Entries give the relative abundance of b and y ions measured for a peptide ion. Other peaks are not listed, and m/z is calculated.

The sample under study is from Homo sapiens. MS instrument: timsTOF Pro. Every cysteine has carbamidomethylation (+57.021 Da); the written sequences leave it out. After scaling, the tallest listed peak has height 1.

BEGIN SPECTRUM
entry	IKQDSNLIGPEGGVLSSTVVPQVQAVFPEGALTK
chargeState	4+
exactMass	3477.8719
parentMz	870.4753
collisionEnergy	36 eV
Ion m/z,intensity,ion
358.203,0.07,y(7)++
361.245,0.69,y(3)
400.219,0.66,b(7)++
431.737,0.66,y(8)++
432.282,0.60,y(4)
456.761,0.81,b(8)++
489.303,0.47,y(5)
572.304,0.70,b(5)
580.819,1.00,y(11)++
618.346,0.25,y(6)
630.353,0.89,y(12)++
655.341,0.89,b(13)++
686.347,0.39,b(6)
704.875,0.76,b(14)++
715.398,0.71,y(7)
742.909,0.83,y(14)++
761.417,0.87,b(15)++
792.443,0.62,y(15)++
799.431,0.50,b(7)
804.933,0.73,b(16)++
848.449,0.66,b(17)++
862.467,0.57,y(8)
912.515,0.80,b(8)
961.535,0.07,y(9)
969.536,0.31,b(9)
998.042,0.63,b(20)++
1032.572,0.84,y(10)
1046.568,0.50,b(21)++
1110.597,0.46,b(22)++
1160.131,0.63,b(23)++
1160.631,0.39,y(11)
1259.679,0.45,b(25)++
1259.699,0.39,y(12)
1583.879,0.61,y(15)
END SPECTRUM

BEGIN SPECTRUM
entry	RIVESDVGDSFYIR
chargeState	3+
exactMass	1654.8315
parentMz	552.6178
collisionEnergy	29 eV
Ion m/z,intensity,ion
270.192,0.37,b(2)
288.203,0.29,y(2)
369.261,0.14,b(3)
429.211,0.42,y(7)++
451.266,0.38,y(3)
498.303,0.26,b(4)
585.336,0.23,b(5)
598.335,0.26,y(4)
644.296,0.18,y(11)++
685.367,0.14,y(5)
700.362,1.00,b(6)
799.431,0.20,b(7)
800.394,0.33,y(6)
856.452,0.22,b(8)
857.415,0.30,y(7)
956.484,0.07,y(8)
971.479,0.23,b(9)
1058.511,0.29,b(10)
1205.580,0.17,b(11)
END SPECTRUM

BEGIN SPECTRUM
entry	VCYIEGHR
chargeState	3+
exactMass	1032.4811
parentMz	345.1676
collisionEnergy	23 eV
Ion m/z,intensity,ion
312.178,0.49,y(2)
369.199,0.78,y(3)
498.242,0.50,y(4)
536.254,1.00,b(4)
611.326,0.29,y(5)
774.389,0.46,y(6)
END SPECTRUM

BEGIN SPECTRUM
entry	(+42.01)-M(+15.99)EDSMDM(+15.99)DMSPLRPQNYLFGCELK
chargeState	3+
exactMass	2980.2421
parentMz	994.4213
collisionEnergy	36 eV
Ion m/z,intensity,ion
319.096,0.55,b(2)
521.155,0.32,b(4)
636.308,0.66,y(10)++
753.360,0.46,y(6)
762.885,0.36,y(12)++
767.222,0.27,b(6)
866.444,0.68,y(7)
914.258,0.56,b(7)
976.990,1.00,y(16)++
1029.285,0.26,b(8)
1165.534,0.31,y(19)++
1457.494,0.13,b(12)
END SPECTRUM

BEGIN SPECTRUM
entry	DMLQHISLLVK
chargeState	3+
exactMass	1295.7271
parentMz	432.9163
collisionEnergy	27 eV
Ion m/z,intensity,ion
246.181,0.36,y(2)
247.075,0.17,b(2)
359.265,0.65,y(3)
405.266,0.48,y(7)++
469.295,0.49,y(8)++
472.349,0.33,y(4)
525.837,0.46,y(9)++
559.381,0.17,y(5)
625.276,0.11,b(5)
672.465,1.00,y(6)
809.524,0.14,y(7)
825.392,0.55,b(7)
END SPECTRUM

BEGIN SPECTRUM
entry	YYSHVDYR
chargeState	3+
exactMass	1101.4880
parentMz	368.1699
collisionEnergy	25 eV
Ion m/z,intensity,ion
338.182,1.00,y(2)
345.172,0.88,y(5)++
388.688,0.29,y(6)++
453.209,0.87,y(3)
552.278,0.53,y(4)
689.337,0.26,y(5)
776.369,0.20,y(6)
END SPECTRUM

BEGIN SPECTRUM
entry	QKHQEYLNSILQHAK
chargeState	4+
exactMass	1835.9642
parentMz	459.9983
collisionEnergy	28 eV
Ion m/z,intensity,ion
257.161,0.28,b(2)
355.209,0.30,y(3)
394.220,0.36,b(3)
464.238,0.39,b(7)++
483.267,0.35,y(4)
521.259,0.38,b(8)++
522.278,0.46,b(4)
564.775,0.25,b(9)++
593.833,0.35,y(10)++
596.352,1.00,y(5)
651.321,0.17,b(5)
658.354,0.24,y(11)++
709.436,0.17,y(6)
796.468,0.21,y(7)
814.384,0.09,b(6)
910.510,0.14,y(8)
927.468,0.16,b(7)
1041.511,0.25,b(8)
1128.543,0.14,b(9)
END SPECTRUM

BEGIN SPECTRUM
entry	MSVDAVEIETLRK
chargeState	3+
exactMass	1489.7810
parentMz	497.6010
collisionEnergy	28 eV
Ion m/z,intensity,ion
219.080,0.47,b(2)
380.240,0.08,y(6)++
416.298,0.14,y(3)
433.175,0.18,b(4)
444.761,0.51,y(7)++
494.295,0.44,y(8)++
504.212,0.11,b(5)
517.346,0.25,y(4)
529.814,0.29,y(9)++
587.327,0.32,y(10)++
603.281,0.36,b(6)
636.862,0.42,y(11)++
646.388,1.00,y(5)
680.378,0.57,y(12)++
759.472,0.43,y(6)
888.515,0.73,y(7)
987.583,0.18,y(8)
1058.620,0.22,y(9)
1173.647,0.22,y(10)
END SPECTRUM

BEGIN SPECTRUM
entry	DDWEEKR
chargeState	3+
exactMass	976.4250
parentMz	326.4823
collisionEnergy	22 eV
Ion m/z,intensity,ion
303.214,0.93,y(2)
431.706,1.00,y(6)++
432.257,0.28,y(3)
561.299,0.79,y(4)
747.378,0.80,y(5)
END SPECTRUM

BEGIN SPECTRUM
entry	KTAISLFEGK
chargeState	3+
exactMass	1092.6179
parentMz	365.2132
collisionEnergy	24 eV
Ion m/z,intensity,ion
204.134,1.00,y(2)
301.187,0.41,b(3)
333.177,0.26,y(3)
414.271,0.75,b(4)
480.245,0.62,y(4)
501.303,0.36,b(5)
593.329,0.75,y(5)
614.387,0.28,b(6)
END SPECTRUM

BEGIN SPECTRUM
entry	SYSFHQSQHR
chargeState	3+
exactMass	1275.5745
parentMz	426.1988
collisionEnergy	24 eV
Ion m/z,intensity,ion
312.178,0.29,y(2)
328.167,0.52,y(5)++
396.697,0.39,y(6)++
440.236,0.60,y(3)
470.231,1.00,y(7)++
513.747,0.30,y(8)++
527.268,0.39,y(4)
595.279,0.29,y(9)++
655.327,0.72,y(5)
792.386,0.36,y(6)
939.454,0.42,y(7)
END SPECTRUM

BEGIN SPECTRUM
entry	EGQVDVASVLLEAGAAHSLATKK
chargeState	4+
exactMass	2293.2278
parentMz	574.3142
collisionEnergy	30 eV
Ion m/z,intensity,ion
315.130,0.51,b(3)
376.255,0.38,y(3)
392.737,0.53,y(7)++
414.198,0.32,b(4)
428.256,0.45,y(8)++
447.293,0.05,y(4)
492.285,0.43,y(10)++
527.804,0.71,y(11)++
529.225,0.46,b(5)
560.377,0.20,y(5)
592.325,1.00,y(12)++
628.294,0.10,b(6)
647.409,0.39,y(6)
648.867,0.47,y(13)++
699.331,0.49,b(7)
705.409,0.72,y(14)++
784.468,0.33,y(7)
786.363,0.18,b(8)
798.459,0.29,y(16)++
833.978,0.36,y(17)++
855.505,0.33,y(8)
885.431,0.30,b(9)
983.563,0.71,y(10)
998.515,0.20,b(10)
1054.589,0.26,y(21)++
1054.600,0.25,y(11)
1183.643,0.23,y(12)
1296.727,0.21,y(13)
END SPECTRUM